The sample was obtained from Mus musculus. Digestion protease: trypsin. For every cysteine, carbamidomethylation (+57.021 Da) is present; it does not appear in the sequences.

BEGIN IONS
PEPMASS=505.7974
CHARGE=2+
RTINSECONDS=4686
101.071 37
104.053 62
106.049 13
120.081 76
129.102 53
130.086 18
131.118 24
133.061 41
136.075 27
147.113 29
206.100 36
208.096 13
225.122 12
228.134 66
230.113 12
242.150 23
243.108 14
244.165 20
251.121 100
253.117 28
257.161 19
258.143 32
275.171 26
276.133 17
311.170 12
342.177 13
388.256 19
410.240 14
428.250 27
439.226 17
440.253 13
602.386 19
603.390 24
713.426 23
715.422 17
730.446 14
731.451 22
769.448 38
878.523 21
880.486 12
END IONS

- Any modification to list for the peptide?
  No modifications to list.

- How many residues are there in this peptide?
  A total of 9 residues.

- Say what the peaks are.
  101.071  imm Q
129.102  y1-H2O
130.086  y1-NH3
147.113  y1
225.122  b2-NH3
242.150  b2
244.165  y2
410.240  y4-H2O
428.250  y4
440.253  y8-H2O(2+)
769.448  y7
880.486  y8-NH3

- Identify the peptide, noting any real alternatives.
  LQDLLPSPK 99%

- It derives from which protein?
  lysophospholipase (Pnpla6, A0A140LI54), residues 12 to 20.

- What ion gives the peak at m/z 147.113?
  The m/z 147.113 peak is y1, meaning the last residue (K), charge 1+.

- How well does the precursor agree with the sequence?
  Error in ppm: -0.5 (calculated m/z 505.7977).

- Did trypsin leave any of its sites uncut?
  No, none.